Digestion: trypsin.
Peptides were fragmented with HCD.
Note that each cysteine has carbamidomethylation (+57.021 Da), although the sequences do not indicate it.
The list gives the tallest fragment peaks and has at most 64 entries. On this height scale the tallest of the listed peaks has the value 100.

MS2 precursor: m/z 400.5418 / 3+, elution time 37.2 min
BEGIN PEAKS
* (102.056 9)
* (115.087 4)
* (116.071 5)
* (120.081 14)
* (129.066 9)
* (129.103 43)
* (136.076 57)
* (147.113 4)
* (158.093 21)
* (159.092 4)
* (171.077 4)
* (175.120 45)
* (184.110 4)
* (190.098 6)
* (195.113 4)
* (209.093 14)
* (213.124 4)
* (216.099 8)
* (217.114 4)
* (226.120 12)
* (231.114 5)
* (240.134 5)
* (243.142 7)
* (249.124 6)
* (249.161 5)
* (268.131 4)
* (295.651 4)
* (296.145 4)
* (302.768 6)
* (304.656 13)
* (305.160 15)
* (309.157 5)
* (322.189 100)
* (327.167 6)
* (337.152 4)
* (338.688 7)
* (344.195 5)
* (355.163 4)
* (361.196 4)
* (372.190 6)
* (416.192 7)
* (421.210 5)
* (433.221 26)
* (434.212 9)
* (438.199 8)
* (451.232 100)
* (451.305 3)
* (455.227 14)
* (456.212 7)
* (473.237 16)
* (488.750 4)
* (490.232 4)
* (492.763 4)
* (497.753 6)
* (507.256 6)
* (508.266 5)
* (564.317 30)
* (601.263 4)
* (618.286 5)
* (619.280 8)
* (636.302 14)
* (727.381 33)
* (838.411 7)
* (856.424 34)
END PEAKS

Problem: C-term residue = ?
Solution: Arginine (R)

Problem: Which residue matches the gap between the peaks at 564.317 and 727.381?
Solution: The difference is 163.064, which corresponds to tyrosine (Y), residue mass 163.063.

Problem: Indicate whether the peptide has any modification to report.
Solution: No, nothing to report.

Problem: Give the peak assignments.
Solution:
ion	m/z
y1	175.120
y2	322.189
y3	451.232
y3++	226.120
y4	564.317
y5	727.381
y6	856.424
y7++	492.763
b2	216.099
b3	344.195
b4	473.237
b5	636.302
y1-NH3	158.093
y2-NH3	305.160
y3-H2O	433.221
y3-H2O++	217.114
y6-H2O	838.411
b3-NH3	327.167
b4-H2O	455.227
b4-NH3	456.212
b5-H2O	618.286
b5-NH3	619.280
internal NKE	372.190
internal KEY	421.210
immonium E	102.056
immonium F	120.081
immonium Y	136.076

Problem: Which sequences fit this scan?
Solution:
- TNKEYLEFR 0.99

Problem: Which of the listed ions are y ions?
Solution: y1, y2, y3, y4, y5, y6 and y7.